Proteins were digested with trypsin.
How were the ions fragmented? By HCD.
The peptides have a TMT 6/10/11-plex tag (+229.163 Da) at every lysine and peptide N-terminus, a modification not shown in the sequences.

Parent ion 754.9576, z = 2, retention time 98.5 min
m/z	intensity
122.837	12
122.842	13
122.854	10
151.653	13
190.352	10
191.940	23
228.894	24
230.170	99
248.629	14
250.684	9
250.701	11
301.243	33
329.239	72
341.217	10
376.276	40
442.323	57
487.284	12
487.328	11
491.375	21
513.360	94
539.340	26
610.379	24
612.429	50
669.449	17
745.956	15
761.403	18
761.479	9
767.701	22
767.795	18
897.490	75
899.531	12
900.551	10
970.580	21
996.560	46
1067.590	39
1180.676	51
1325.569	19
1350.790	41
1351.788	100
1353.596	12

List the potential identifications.
VLAVGTEAYK
Confidence: 99%

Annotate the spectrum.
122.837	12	?
122.842	13	?
122.854	10	?
151.653	13	?
190.352	10	?
191.940	23	?
228.894	24	?
230.170	99	intact tag
248.629	14	?
250.684	9	?
250.701	11	?
301.243	33	a1
329.239	72	b1
341.217	10	internal-LAVG
376.276	40	y1
442.323	57	b2
487.284	12	?
487.328	11	?
491.375	21	?
513.360	94	b3
539.340	26	y2
610.379	24	y3
612.429	50	b4
669.449	17	b5
745.956	15	parent-H2O++
761.403	18	?
761.479	9	?
767.701	22	?
767.795	18	?
897.490	75	y6
899.531	12	b7
900.551	10	?
970.580	21	b8
996.560	46	y7
1067.590	39	y8
1180.676	51	y9
1325.569	19	?
1350.790	41	?
1351.788	100	?
1353.596	12	?

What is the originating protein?
Cell shape-determining protein MreB (mreB, A0A0E3CNI2), residues 40 to 49.

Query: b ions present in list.
b1, b2, b3, b4, b5, b7 and b8.

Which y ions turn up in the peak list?
y1, y2, y3, y6, y7, y8 and y9.